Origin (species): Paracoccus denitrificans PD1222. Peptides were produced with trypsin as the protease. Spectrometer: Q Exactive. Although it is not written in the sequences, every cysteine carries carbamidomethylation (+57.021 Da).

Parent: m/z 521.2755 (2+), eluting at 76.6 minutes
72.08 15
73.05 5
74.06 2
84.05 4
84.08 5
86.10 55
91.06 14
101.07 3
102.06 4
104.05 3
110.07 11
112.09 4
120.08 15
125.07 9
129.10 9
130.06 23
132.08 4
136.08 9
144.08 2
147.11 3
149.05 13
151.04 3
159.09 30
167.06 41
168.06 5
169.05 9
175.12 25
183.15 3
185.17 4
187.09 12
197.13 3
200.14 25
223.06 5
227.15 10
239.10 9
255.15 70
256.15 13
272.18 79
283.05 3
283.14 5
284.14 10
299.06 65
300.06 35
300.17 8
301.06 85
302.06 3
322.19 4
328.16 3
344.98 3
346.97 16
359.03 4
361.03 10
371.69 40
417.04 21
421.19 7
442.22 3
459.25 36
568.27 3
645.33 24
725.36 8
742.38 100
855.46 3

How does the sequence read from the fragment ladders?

Neutral precursor mass: 1040.536 Da, from m/z 521.2755 at charge 2+.

y series, reading in from the C-terminus, initial value water plus a proton (19.018):
y1 175.12: +156.10 = R
y2 322.19: +147.07 = F
y3 459.25: +137.06 = H
y4 645.33: +186.08 = W
y5 742.38: +97.05 = P
y6 855.46: +113.08 = L/I
Remainder from the last y ion to MH+: 186.08 = W

The match is the peptide WLPWHFR. Its calculated mass is 1040.534 Da. Note that the steps do not separate L from I.

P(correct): 0.99
Interpreted peaks:
  86.10 imm. L/I
  110.07 imm. H
  112.09 imm. R-NH3
  120.08 imm. F
  159.09 imm. W
  175.12 y1
  256.15 PW-CO internal
  272.18 a2
  284.14 PW internal
  300.17 b2
  322.19 y2
  371.69 y5^2
  442.22 y3-NH3
  459.25 y3
  568.27 PWHF internal
  645.33 y4
  725.36 y5-NH3
  742.38 y5
  855.46 y6